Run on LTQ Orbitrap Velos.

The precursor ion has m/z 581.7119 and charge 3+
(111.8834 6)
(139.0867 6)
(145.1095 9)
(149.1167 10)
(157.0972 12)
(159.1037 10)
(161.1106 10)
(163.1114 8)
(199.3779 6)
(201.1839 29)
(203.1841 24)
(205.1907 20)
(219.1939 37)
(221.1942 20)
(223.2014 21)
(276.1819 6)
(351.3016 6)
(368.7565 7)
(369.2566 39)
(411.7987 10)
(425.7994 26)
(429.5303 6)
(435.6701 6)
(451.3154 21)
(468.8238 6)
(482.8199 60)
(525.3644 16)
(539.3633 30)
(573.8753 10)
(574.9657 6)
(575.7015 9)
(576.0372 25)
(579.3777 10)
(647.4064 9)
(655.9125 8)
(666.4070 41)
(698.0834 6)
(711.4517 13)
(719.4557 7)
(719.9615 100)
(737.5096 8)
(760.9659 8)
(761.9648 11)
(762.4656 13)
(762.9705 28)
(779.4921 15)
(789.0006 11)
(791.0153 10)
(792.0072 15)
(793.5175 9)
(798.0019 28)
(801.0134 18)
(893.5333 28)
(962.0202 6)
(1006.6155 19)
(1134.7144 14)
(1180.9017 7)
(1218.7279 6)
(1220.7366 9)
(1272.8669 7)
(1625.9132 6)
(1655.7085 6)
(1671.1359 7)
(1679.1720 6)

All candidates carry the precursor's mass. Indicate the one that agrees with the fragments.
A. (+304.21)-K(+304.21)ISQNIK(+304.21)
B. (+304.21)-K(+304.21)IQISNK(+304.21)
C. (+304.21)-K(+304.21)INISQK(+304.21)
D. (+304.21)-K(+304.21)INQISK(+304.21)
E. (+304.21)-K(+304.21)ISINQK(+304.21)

The answer is C, (+304.21)-K(+304.21)INISQK(+304.21).

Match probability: 0.99
Marked peaks:
451.3154 y1+
579.3777 y2+
666.4070 y3+
779.4921 y4+
893.5333 y5+
1006.6155 y6+
737.5096 b1+
369.2566 b1++
425.7994 b2++
482.8199 b3++
539.3633 b4++
762.4656 y4-NH3+
573.8753 b5-H2O++
575.7015 parent-H2O+++
576.0372 parent-NH3+++